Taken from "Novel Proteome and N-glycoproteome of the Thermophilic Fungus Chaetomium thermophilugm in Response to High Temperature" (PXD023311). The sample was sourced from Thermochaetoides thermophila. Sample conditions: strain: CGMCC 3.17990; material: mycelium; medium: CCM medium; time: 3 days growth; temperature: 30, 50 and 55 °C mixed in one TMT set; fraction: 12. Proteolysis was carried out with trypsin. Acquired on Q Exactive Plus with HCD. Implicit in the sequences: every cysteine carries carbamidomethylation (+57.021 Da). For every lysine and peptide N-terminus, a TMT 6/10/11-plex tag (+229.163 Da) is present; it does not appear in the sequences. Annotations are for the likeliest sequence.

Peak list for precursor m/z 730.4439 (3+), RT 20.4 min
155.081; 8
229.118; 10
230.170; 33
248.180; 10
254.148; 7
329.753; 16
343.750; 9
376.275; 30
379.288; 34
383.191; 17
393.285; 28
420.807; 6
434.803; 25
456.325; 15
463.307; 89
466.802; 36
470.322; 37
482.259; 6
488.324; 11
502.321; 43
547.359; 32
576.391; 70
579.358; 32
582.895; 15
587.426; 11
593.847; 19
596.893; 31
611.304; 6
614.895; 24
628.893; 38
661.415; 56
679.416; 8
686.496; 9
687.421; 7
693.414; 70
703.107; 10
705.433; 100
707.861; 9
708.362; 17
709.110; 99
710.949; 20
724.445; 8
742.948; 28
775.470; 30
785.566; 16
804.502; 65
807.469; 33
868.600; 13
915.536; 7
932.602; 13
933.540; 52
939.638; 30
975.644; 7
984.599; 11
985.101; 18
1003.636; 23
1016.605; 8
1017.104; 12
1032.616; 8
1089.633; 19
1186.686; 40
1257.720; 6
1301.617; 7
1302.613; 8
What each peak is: y1 +K at 376.275; y2 +S at 463.307; y3 +I at 576.391; y4 +E at 705.433; y5 +V at 804.502; y6 +E at 933.540; y7 +V at 1032.616; y8 +G at 1089.633; y9 +P at 1186.686; y9++ at 593.847; y10 +A at 1257.720; b1 +K at 587.426; b2 +V at 686.496; b2++ at 343.750; b3 +V at 785.566; b3++ at 393.285; b4 +M(ox) at 932.602; b4++ at 466.802; b5 +A at 1003.636; b5++ at 502.321; b7++ +PG at 579.358; b8++ +V at 628.893; b9++ +E at 693.414; b10++ +V at 742.948; b11++ +E at 807.469; y4-H2O at 687.421; y6-H2O at 915.536; b4-CH4SO at 868.600; b5-CH4SO at 939.638; a5 at 975.644; prec-CH4SO+++ at 709.110; prec-H2O+++ at 724.445; internal PG at 155.081; internal VE at 229.118; internal PGV at 254.148; internal PGVE at 383.191; internal PGVEV at 482.259; internal PGVEVE at 611.304; whole tag at 230.170
Candidates, best first:
1. KVVM(ox)APGVEVEISK: confident, 99%
Mods: oxidation on M4 | Elemental formula: C90[13C]12H176N19[15N]3O27S | Theoretical neutral mass: 2188.3110 Da | Precursor mass error: -0.5 ppm | Intensity explained: 71% | Source protein: 60S ribosomal protein l9-like protein (CTHT_0009740, G0S0E5) | Stretches of unproven order: none